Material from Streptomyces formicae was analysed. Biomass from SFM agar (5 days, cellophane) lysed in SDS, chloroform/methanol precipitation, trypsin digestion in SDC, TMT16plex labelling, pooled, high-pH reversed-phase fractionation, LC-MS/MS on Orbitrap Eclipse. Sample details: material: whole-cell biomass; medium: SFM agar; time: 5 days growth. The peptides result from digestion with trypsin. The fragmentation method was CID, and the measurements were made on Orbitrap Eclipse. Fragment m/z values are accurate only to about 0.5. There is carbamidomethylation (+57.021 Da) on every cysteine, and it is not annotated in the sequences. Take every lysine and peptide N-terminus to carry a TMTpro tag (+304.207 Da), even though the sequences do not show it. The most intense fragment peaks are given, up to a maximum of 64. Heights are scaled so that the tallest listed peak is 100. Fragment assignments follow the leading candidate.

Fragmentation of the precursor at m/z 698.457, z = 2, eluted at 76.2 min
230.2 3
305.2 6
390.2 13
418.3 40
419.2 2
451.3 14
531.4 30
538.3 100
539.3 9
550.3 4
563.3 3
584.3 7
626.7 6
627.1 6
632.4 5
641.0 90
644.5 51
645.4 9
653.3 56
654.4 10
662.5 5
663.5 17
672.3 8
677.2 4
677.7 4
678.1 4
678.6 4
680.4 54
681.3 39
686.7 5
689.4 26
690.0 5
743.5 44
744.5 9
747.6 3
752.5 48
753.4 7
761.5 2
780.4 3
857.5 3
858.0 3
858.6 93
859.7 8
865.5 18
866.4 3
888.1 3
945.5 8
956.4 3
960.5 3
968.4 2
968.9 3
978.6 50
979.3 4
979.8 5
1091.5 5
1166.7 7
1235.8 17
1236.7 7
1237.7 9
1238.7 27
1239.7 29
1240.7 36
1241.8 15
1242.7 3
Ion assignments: y2 (538.3) | b5 (858.6) | y3 (653.3) | b3 (644.5) | y6 (978.6) | y4 (752.5) | b4 (743.5) | b1 (418.3) | b2 (531.4) | precursor-H2O^2 (689.4) | y5 (865.5) | y1 (451.3) | a1 (390.2) | y3+i (654.4) | b4+i (744.5) | b3+i (645.4) | y2+i (539.3) | b6 (945.5) | b5+i (859.7) | y4+i (753.4) | y5+i (866.4) | y6-H2O (960.5) | b1+i (419.2)
Match: LIIVDSK
Probability correct: 50%
Other contenders: LIIDVSK [20%]
Observed mass: 1394.899 Da